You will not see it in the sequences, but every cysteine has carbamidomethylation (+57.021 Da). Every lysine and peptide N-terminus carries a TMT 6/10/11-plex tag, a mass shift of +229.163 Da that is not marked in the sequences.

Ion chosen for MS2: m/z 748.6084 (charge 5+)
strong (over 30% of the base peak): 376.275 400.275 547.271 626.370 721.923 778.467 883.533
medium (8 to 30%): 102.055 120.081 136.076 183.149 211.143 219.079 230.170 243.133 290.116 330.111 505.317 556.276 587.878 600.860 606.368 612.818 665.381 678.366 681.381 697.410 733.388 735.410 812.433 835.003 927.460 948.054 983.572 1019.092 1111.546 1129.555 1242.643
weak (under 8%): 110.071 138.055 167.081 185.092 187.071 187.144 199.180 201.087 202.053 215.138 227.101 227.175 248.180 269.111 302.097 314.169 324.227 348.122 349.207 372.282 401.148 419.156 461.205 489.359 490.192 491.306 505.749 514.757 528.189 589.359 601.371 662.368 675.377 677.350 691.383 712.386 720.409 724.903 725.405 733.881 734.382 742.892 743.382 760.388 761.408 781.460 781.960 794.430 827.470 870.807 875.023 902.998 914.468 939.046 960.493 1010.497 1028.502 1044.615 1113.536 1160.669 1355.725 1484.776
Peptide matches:
1) GLPEADDTTILEAM[Oxidation]AAEPILIERPLVETEK (very high)
Elemental formula: C159[13C]8H278N36[15N]2O55S
Calculated mass: 3738.0055 Da
Precursor mass error: +0.0 ppm
Explained intensity: 69%
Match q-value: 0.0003
Taxon: Qipengyuania flava
Neutral mass: 3738.006 Da
Residues whose order the peaks leave open: G1-L2, P3-E4, A13-M14, P24-V26
Labelled peaks:
102.055  E immonium
183.149  int(LP-CO)
187.071  int(AD)
187.144  int(TI-CO)
199.180  int(IL-CO)
201.087  int(EA)
211.143  int(LP)
215.138  int(TI)
219.079  int(AM[Oxidation])
227.101  int(PE)
227.175  int(IL)
230.170  whole tag
243.133  int(LE)
290.116  int(AM[Oxidation]A)
302.097  int(ADD)
314.169  int(LEA)
324.227  int(PIL)
330.111  int(EAM[Oxidation]-H2O)
348.122  int(EAM[Oxidation])
372.282  a2
376.275  y1
400.275  b2
419.156  int(EAM[Oxidation]A)
461.205  int(LEAM[Oxidation])
505.317  y2
528.189  int(PEADD)
589.359  y13^3+
600.860  y8^2+
606.368  y3
626.370  b4
665.381  y9^2+
697.410  b5
721.923  y10^2+
735.410  y4
778.467  y11^2+
794.430  b6-H2O
812.433  b6
835.003  y12^2+
875.023  y13-NH3^2+
883.533  y13^2+
927.460  b7
939.046  y14-H2O^2+
948.054  y14^2+
983.572  y15^2+
1010.497  b8-H2O
1019.092  y16^2+
1028.502  b8
1044.615  y7
1111.546  b9-H2O
1129.555  b9
1242.643  b10
1355.725  b11
1484.776  b12

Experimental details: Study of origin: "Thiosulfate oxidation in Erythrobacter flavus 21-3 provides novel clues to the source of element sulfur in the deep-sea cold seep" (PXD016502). Source species: Qipengyuania flava. Experimental condition: strain: 21-3; genome: CP032228; material: cells; genotype: wild type; medium: 2216E marine broth in artificial seawater. enzyme=trypsin. Mass spectrometer: Q Exactive Plus. Fragmentation method: HCD.